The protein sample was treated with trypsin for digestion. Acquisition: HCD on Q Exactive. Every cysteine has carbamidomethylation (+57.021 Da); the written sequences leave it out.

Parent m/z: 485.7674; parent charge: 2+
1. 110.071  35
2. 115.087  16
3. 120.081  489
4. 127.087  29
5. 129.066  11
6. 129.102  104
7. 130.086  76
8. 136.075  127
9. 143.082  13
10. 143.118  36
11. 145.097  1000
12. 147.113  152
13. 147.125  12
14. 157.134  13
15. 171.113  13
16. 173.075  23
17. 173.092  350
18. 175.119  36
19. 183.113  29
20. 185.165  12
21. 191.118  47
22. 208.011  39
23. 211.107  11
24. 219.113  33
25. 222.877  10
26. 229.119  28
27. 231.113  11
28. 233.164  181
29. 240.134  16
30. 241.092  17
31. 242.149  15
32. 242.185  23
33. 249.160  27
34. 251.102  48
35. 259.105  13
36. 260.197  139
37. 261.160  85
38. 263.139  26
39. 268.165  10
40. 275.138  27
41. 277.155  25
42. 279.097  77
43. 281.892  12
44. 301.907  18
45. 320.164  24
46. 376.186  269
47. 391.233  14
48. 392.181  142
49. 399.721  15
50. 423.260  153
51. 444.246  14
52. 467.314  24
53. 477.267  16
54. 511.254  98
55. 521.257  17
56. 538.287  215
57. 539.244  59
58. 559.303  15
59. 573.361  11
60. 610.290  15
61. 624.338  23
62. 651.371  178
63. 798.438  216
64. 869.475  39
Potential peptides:
1. TAFIDYLK: almost certain
Elemental formula: C47H71N9O13
Monoisotopic mass: 969.5171 Da
Error: +3.2 ppm
Share of listed intensity explained: 84%
Neutral mass: 969.520 Da
Interpreted peaks:
y1	147.113
y2	260.197
y3	423.260
y4	538.287
y5	651.371
y6	798.438
y6++	399.721
y7	869.475
b2	173.092
b3	320.164
y1-H2O	129.102
y1-NH3	130.086
y2-H2O	242.185
y4-NH3	521.257
a2	145.097
internal AF-CO	191.118
internal AF	219.113
internal ID	229.119
internal FI-CO	233.164
internal YL-CO	249.160
internal DY-CO	251.102
internal FI	261.160
internal YL	277.155
internal DY	279.097
internal FID	376.186
internal IDY	392.181
Imm-F	120.081
Imm-Y	136.075